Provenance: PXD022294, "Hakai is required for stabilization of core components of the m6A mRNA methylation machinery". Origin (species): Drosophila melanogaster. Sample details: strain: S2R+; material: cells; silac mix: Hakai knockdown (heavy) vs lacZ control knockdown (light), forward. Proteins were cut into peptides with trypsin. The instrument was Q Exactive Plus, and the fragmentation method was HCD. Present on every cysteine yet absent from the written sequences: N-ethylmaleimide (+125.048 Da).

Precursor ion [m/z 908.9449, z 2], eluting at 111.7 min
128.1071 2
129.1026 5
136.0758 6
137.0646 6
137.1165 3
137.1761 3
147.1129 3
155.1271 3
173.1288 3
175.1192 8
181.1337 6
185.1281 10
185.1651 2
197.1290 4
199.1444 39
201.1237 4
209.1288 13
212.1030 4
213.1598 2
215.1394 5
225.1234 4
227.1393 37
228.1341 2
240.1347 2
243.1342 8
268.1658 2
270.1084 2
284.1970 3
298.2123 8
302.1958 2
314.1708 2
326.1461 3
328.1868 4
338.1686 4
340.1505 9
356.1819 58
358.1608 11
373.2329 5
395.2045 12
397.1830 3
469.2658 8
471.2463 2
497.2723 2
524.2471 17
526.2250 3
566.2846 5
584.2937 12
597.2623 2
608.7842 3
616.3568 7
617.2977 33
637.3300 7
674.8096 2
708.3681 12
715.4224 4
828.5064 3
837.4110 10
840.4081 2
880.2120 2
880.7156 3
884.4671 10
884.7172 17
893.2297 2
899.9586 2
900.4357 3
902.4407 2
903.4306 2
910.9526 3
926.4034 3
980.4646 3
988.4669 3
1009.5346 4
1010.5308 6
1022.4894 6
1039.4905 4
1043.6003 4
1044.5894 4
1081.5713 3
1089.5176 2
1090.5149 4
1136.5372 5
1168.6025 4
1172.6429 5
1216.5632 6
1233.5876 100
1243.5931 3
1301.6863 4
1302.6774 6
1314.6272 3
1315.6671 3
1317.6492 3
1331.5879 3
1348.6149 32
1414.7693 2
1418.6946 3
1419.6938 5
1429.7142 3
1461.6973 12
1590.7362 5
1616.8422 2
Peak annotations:
y1+: 175.1192
y3+: 395.2045
y4+: 524.2471
y5+: 637.3300
y6+: 708.3681
y7+: 837.4110
y9+: 1022.4894
y10+: 1136.5372
y11+: 1233.5876
y11++: 617.2977
y12+: 1348.6149
y12++: 674.8096
y13+: 1461.6973
y14+: 1590.7362
b2+: 227.1393
b3+: 356.1819
b4+: 469.2658
b5+: 584.2937
b9+: 980.4646
y11-NH3+: 1216.5632
y11-NH3++: 608.7842
y12-NH3+: 1331.5879
b2-H2O+: 209.1288
b3-H2O+: 338.1686
b5-H2O+: 566.2846
a2+: 199.1444
a3+: 328.1868
int(AI): 185.1281
int(PN): 212.1030
int(LE-CO): 215.1394
int(LE-H2O): 225.1234
int(LE): 243.1342
int(EAI): 314.1708
int(PNN): 326.1461
int(ELD-H2O): 340.1505
int(ELD): 358.1608
int(PNNA): 397.1830
int(LELD): 471.2463
int(PNNAE): 526.2250
int(PNNAEA): 597.2623
imm Y: 136.0758
Likeliest peptide: (ac)-ALELDPNNAEAIEGYR (confidence 75%)
Neutral mass: 1815.875 Da